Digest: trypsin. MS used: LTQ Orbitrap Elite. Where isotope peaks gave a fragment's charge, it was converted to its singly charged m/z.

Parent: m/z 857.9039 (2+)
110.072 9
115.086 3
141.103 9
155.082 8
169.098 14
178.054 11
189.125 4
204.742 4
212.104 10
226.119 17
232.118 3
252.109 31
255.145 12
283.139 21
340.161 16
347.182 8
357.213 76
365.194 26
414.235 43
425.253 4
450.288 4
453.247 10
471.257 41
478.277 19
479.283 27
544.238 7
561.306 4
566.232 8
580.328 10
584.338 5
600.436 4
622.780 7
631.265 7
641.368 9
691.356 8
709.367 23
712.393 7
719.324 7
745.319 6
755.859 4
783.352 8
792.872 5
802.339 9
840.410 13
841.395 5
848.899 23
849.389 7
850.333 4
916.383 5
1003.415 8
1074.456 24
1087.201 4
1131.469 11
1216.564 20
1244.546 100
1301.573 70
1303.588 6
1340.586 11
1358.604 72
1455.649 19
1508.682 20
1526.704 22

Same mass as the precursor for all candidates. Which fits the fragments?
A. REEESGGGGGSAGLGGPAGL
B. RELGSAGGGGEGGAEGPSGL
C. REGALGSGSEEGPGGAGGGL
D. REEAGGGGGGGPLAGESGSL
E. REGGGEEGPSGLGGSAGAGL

Option A, REEESGGGGGSAGLGGPAGL.

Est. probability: 99%
Explained peaks: b14 1244.546, y4 357.213, b16 1358.604, b15 1301.573, y5 414.235, y6 471.257, b12 1074.456, precursor-H2O^2 848.899, b18 1526.704, int. GGPA 283.139, b18-H2O 1508.682, a14 1216.564, b17 1455.649, int. GPA 226.119, int. PA 169.098, b16-H2O 1340.586, b13 1131.469, int. GGP 212.104, y8 641.368, int. PA-CO 141.103, b8 802.339, int. GP 155.082, b11 1003.415, b19-H2O^2 783.352, b13^2 566.232, precursor-NH3^2 849.389, b4 544.238, b5 631.265, y9 712.393, b14^2 622.780, b17-H2O^2 719.324, b7 745.319, b10 916.383, y7 584.338, y2 189.125